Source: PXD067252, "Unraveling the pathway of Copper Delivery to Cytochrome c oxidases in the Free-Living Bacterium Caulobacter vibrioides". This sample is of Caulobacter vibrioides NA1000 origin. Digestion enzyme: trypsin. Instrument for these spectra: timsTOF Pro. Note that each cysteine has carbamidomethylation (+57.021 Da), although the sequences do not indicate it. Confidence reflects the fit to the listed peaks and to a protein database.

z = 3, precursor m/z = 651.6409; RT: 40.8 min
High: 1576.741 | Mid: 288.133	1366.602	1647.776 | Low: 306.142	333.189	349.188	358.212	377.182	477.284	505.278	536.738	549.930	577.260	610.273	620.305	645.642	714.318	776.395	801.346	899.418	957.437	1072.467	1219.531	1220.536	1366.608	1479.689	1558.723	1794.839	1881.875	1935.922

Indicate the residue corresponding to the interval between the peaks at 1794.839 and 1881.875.
For a gap of 87.036, the match is serine (S), with residue mass 87.032.

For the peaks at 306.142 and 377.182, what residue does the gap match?
The spacing of 71.040 matches alanine (A), whose residue mass is 71.037.

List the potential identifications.
  ASFAPLFFDGVSHDESAR [99%]

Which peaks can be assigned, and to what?
y3 (333.189), y5 (577.260), y6 (714.318), y7 (801.346), y9 (957.437), y10 (1072.467), y10^2 (536.738), y11 (1219.531), y11^2 (610.273), y12 (1366.602), y13 (1479.689), y14 (1576.741), y15 (1647.776), y15^3 (549.930), y16 (1794.839), y17 (1881.875), b3 (306.142), b4 (377.182), y14-H2O (1558.723), b3-H2O (288.133), a4 (349.188), p-H2O^3 (645.642), PLF internal (358.212), PLFF internal (505.278), PLFFD internal (620.305)